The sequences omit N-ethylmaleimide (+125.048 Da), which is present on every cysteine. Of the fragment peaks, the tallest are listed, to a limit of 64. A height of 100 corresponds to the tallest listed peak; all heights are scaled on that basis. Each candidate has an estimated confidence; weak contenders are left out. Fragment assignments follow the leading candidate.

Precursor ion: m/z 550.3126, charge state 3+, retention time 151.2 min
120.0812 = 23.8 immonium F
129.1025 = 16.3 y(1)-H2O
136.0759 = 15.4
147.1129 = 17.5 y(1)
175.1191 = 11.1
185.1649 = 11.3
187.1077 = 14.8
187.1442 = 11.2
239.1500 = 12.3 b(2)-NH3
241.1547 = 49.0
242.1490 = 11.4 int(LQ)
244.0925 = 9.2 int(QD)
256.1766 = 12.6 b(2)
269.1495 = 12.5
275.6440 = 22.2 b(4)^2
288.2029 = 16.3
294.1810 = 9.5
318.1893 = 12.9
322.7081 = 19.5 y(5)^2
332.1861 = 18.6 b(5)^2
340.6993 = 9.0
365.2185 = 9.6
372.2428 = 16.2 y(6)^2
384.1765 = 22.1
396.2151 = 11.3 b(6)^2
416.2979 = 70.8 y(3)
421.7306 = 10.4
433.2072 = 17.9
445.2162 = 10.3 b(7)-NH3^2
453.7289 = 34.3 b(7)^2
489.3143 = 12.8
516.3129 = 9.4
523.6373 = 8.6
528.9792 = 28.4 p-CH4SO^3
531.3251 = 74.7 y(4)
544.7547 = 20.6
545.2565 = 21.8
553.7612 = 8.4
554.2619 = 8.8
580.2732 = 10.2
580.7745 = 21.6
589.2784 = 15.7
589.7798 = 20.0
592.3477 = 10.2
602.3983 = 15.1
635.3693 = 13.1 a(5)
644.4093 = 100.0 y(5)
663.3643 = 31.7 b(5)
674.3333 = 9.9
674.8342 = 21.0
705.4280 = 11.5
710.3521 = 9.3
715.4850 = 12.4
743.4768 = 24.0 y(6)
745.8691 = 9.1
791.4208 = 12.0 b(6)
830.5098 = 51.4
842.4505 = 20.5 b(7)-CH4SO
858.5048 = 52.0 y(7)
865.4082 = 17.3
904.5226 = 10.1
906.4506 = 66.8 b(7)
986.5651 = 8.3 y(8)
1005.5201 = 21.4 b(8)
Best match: VRFM[Oxidation]LQDVIDLRK
Est. probability: 0.99
PTMs: oxidation on M4 | Elemental formula: C73H125N21O20S | Calculated mass: 1647.9130 Da | Share of listed intensity explained: 57% | Cleavages seen: 9 of 12 | Protein: Eukaryotic translation initiation factor 4G1, isoform B (eIF4G1, A8DZ29) | Measured neutral mass: 1647.916 Da | Order not shown by the fragments: V1-R2, F3-M4, L11-R12

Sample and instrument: The analysed material came from Drosophila melanogaster. Recorded for this sample: strain: S2R+; material: cells; genotype: control knockdown (lacZ dsRNA). Proteolysis was carried out with trypsin. Instrument and fragmentation method: Q Exactive Plus, HCD.